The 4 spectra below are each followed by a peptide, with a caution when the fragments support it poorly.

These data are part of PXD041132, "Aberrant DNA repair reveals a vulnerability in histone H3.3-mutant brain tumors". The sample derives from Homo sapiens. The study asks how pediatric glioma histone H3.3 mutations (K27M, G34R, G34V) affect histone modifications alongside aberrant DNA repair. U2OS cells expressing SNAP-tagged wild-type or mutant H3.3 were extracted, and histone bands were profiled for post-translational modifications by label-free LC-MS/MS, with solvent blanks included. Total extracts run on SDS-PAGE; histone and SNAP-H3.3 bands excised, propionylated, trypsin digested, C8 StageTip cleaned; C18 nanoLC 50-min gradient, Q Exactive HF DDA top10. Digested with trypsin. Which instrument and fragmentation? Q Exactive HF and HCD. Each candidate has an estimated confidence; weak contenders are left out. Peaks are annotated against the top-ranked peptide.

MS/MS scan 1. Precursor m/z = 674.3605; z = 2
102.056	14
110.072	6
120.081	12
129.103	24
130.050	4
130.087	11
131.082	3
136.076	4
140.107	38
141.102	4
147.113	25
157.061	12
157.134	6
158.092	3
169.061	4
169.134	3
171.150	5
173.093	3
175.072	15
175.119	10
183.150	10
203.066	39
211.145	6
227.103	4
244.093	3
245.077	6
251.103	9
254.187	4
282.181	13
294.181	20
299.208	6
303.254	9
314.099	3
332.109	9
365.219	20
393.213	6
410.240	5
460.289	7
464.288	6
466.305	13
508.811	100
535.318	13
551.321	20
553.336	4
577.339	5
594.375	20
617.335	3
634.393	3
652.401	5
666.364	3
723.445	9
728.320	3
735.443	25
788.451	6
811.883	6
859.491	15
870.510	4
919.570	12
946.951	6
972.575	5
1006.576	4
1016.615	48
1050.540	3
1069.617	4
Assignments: {"y8(2+)": 508.811, "y8": 1016.615, "b2": 203.066, "y6": 735.443, "y1": 147.113, "y1-H2O": 129.103, "y2": 294.181, "y5": 551.321, "y3": 365.219, "a2": 175.072, "E immonium": 102.056, "int(PK(prop))": 282.181, "int(PK(prop)K(prop))": 466.305, "F immonium": 120.081, "y7": 919.570, "y1-NH3": 130.087, "b3": 332.109, "int(PK(prop)K(prop)SVA)": 723.445, "y7(2+)": 460.289, "y4": 464.288, "int(DE)": 245.077, "int(PK(prop)K(prop)SV)": 652.401, "int(EP)": 227.103, "int(PK(prop)K(prop)S)": 553.336, "int(PK(prop)-CO)": 254.187, "b3-H2O": 314.099}
Suggested sequence: SDEPK(prop)K(prop)SVAFK
Assignment confidence: 90%

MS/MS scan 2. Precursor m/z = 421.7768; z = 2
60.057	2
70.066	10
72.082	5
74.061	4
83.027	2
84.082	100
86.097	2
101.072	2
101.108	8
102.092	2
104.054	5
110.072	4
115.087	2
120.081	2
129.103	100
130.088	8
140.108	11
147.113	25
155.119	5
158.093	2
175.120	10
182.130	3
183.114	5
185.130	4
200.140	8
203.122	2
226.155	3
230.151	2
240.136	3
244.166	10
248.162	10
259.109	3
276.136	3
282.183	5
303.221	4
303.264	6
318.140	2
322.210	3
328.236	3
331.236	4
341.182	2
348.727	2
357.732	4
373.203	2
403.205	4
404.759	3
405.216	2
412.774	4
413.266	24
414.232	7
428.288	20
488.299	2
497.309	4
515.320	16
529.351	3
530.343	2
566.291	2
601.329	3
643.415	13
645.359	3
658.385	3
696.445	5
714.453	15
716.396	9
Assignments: {"y1-H2O": 129.103, "K-NH3 immonium": 84.082, "y1": 147.113, "precursor-NH3(2+)": 413.266, "y3": 428.288, "y6": 714.453, "y5": 643.415, "P immonium": 70.066, "y1-NH3": 130.088, "b2": 200.140, "a1": 101.108, "b2-NH3": 183.114, "b6": 696.445, "y2": 331.236, "precursor-H2O(2+)": 412.774, "y6(2+)": 357.732, "int(SKPK(prop))": 497.309, "b2-H2O": 182.130, "y5(2+)": 322.210, "b6(2+)": 348.727}
Suggested sequence: KASKPK(prop)K
Assignment confidence: 55%
Lower-ranked matches: KAKSPK(prop)K (prob. 35%)
These differ by one swap of neighbours.

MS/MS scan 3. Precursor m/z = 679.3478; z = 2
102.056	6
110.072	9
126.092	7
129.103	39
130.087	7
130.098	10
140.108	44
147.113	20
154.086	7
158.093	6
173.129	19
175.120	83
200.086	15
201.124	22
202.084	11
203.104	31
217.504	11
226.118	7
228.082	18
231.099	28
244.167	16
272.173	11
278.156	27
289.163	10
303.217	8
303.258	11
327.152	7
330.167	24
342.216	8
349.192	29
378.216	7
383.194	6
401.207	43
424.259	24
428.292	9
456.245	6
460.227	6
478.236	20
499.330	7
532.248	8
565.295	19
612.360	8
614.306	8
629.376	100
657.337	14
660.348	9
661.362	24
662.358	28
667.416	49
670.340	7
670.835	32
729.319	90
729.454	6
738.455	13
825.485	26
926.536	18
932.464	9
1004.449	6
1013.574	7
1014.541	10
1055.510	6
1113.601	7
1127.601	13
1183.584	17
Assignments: {"y6": 667.416, "y1-H2O": 129.103, "precursor-NH3(2+)": 670.835, "a2": 203.104, "b2": 231.099, "y8": 825.485, "int(PAAK(prop))": 424.259, "y1": 147.113, "y9": 926.536, "y2": 244.167, "y11": 1127.601, "y7": 738.455, "y3": 428.292, "y10": 1013.574, "y1-NH3": 130.087, "precursor-H2O(2+)": 670.340, "y4": 499.330, "E immonium": 102.056}
Suggested sequence: TENSTSAPAAK(prop)PK
Assignment confidence: 90%

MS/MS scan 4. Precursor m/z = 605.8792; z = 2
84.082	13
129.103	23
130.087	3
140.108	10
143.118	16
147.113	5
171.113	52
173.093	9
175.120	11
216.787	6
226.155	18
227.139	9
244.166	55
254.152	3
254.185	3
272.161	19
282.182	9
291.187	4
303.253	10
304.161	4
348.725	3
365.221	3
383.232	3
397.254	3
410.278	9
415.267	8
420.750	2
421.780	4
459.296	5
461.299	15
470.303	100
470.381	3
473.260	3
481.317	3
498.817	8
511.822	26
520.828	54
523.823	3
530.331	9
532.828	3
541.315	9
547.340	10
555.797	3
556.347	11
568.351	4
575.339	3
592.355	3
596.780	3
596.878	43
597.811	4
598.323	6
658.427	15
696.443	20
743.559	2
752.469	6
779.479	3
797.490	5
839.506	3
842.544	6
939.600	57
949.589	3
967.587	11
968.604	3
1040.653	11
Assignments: {"y8(2+)": 470.303, "y8": 939.600, "y2": 244.166, "y9(2+)": 520.828, "b2": 171.113, "precursor-H2O(2+)": 596.878, "y9-H2O(2+)": 511.822, "y1-H2O": 129.103, "int(PK(prop)KASK)": 696.443, "b3": 272.161, "y2-H2O": 226.155, "a2": 143.118, "y8-H2O(2+)": 461.299, "y6": 658.427, "K-NH3 immonium": 84.082, "y9": 1040.653, "y10(2+)": 556.347, "y10-H2O(2+)": 547.340, "int(PK(prop))": 282.182, "y5": 530.331, "int(PK(prop)K)": 410.278, "y2-NH3": 227.139, "int(AT)": 173.093, "int(KASK)": 415.267, "y7": 842.544, "b7": 752.469, "y1": 147.113, "y4": 459.296, "y7(2+)": 421.780, "int(PK(prop)KAS)": 568.351, "int(TPK(prop)-H2O)": 365.221, "int(PK(prop)KA)": 481.317, "b10(2+)": 532.828, "b8": 839.506, "b9-H2O": 949.589, "b3-H2O": 254.152, "y1-NH3": 130.087, "int(PK(prop)-CO)": 254.185, "int(TPK(prop))": 383.232, "b10-H2O(2+)": 523.823}
Suggested sequence: VATPK(prop)KASKPK
Assignment confidence: 90%